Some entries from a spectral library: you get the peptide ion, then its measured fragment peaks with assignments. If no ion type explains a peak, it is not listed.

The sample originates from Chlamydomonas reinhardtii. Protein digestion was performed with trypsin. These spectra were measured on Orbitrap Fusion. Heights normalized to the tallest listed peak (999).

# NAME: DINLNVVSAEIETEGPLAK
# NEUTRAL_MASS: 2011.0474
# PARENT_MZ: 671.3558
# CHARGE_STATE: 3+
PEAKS
(147.113; 95) [y1]
(155.081; 32) [int(GP)]
(159.076; 108) [int(SA)]
(186.123; 145) [int(NV-CO)]
(200.139; 143) [y2-H2O]
(201.087; 80) [int(AE)]
(201.123; 999) [a2]
(214.118; 121) [int(NV)]
(215.139; 127) [int(EI-CO)]
(218.149; 207) [y2]
(225.123; 18) [int(EI-H2O)]
(228.134; 330) [int(IN)]
(229.118; 252) [b2]
(243.134; 87) [int(EI)]
(268.165; 99) [int(GPL)]
(282.180; 57) [int(PLA)]
(288.118; 150) [int(SAE)]
(313.185; 58) [int(NVV)]
(325.153; 54) [b3-H2O]
(327.202; 54) [int(LNV)]
(331.233; 24) [y3]
(339.203; 57) [int(GPLA)]
(342.176; 130) [int(NLN)]
(343.160; 406) [b3]
(387.187; 28) [int(VSAE)]
(397.207; 26) [int(EGPL)]
(401.201; 26) [int(SAEI)]
(428.289; 282) [y4]
(441.245; 166) [int(NLNV)]
(456.244; 137) [b4]
(470.260; 21) [y9-H2O++]
(485.307; 720) [y5]
(553.258; 52) [b5-NH3]
(570.290; 140) [b5]
(614.352; 241) [y6]
(652.329; 146) [b6-NH3]
(669.356; 342) [b6]
(697.382; 22) [y7-H2O]
(715.398; 627) [y7]
(751.400; 79) [b7-NH3]
(768.425; 61) [b7]
(826.429; 169) [y8-H2O]
(837.456; 21) [b8-H2O]
(844.440; 593) [y8]
(909.466; 19) [b9-NH3]
(939.510; 21) [y9-H2O]
(940.504; 26) [y9-NH3]
(957.522; 299) [y9]
(1038.497; 23) [b10-NH3]
(1055.537; 46) [b10]
(1068.556; 91) [y10-H2O]
(1086.575; 114) [y10]
(1139.594; 23) [y11-H2O]
(1157.602; 65) [y11]
(1226.617; 79) [y12-H2O]
(1244.642; 211) [y12]
(1343.710; 93) [y13]
Posterior probability: 0.99

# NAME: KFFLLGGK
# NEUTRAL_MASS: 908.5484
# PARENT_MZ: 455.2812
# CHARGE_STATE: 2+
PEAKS
(120.081; 190) [imm(F)]
(129.102; 999) [y1-H2O]
(261.155; 539) [y3]
(374.239; 590) [y4]
(446.768; 308) [precursor-NH3++]
(487.322; 182) [y5]
(634.392; 523) [y6]
(781.460; 816) [y7]
Posterior probability: 0.99

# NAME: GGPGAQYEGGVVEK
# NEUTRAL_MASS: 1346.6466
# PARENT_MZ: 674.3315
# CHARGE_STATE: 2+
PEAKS
(147.113; 117) [y1]
(276.155; 112) [y2]
(312.166; 120) [a5]
(340.161; 377) [b5]
(375.223; 200) [y3]
(588.335; 150) [y6]
(617.309; 999) [y12++]
(665.325; 111) [precursor-H2O++]
(717.378; 236) [y7]
(880.441; 434) [y8]
(1008.499; 197) [y9]
Posterior probability: 0.99